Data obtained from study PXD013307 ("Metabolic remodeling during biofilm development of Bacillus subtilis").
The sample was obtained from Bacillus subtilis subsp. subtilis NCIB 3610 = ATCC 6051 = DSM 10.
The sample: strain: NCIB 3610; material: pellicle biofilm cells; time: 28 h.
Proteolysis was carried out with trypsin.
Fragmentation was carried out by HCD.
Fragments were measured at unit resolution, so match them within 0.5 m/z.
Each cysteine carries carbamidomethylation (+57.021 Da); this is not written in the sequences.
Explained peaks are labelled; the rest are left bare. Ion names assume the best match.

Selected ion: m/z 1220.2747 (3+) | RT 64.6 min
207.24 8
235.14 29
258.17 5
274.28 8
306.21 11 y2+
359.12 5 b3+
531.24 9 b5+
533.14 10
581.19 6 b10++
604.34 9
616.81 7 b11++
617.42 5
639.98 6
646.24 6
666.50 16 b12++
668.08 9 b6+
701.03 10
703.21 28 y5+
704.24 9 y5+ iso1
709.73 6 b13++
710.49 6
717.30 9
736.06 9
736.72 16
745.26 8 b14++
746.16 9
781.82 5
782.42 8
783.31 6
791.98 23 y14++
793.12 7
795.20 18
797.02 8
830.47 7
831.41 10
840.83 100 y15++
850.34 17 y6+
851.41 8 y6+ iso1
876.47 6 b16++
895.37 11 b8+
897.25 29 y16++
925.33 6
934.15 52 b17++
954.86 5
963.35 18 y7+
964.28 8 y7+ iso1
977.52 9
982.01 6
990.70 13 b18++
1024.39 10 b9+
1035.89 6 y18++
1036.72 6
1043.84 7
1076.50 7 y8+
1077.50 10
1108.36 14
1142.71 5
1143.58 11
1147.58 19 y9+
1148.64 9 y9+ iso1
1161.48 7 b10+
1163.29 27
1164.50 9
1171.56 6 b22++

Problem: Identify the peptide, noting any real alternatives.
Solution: GDWATHNIEHAVSAVYDIPHAGGLAILFPNWMR
Assignment confidence: confident, 99%
Competing matches: n/a

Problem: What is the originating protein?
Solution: Probable NADH-dependent butanol dehydrogenase 1 (yugJ, O05239), residues 262 to 294.

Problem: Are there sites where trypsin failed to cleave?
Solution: Missed sites: 0.

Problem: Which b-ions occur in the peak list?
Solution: b3, b5, b6, b8, b9, b10, b11, b12, b13, b14, b16, b17, b18 and b22.